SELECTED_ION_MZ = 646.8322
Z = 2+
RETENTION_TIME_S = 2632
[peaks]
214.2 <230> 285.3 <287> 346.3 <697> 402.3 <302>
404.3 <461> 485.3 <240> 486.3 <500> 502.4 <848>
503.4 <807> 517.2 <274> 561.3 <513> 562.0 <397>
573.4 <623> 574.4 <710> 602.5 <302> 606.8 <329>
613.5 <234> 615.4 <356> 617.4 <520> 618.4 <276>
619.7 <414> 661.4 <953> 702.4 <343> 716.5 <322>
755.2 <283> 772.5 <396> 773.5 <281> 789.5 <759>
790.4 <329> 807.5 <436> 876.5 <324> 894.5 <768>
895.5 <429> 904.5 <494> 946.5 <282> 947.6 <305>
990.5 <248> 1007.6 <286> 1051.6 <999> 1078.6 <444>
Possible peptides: {"N[Deamidated]VALSYAAGVGGGR": "85%", "NVALSYAAGVGGGR as its M+1 isotope": "5%"}
Modified residues: deamidation on N1; Molecular formula: C55H89N17O19; Theoretical neutral mass: 1291.6521 Da; Precursor error: -1.7 ppm; Backbone bonds with an ion: 7 of 13; Order not shown by the fragments: N1-V2, Y6-A7, G9-V10, G11-R14
Peak annotations (best match):
214.2 → y2-H2O
346.3 → y4
404.3 → y9++
485.3 → y6-NH3
486.3 → b5
502.4 → y6
573.4 → y7
702.4 → b7-H2O
807.5 → y9
894.5 → y10
895.5 → y10 isotope
947.6 → b10
990.5 → y11-NH3
1007.6 → y11
1078.6 → y12

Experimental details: The digest was prepared with trypsin. Fragments were measured at unit resolution, so match them within 0.5 m/z.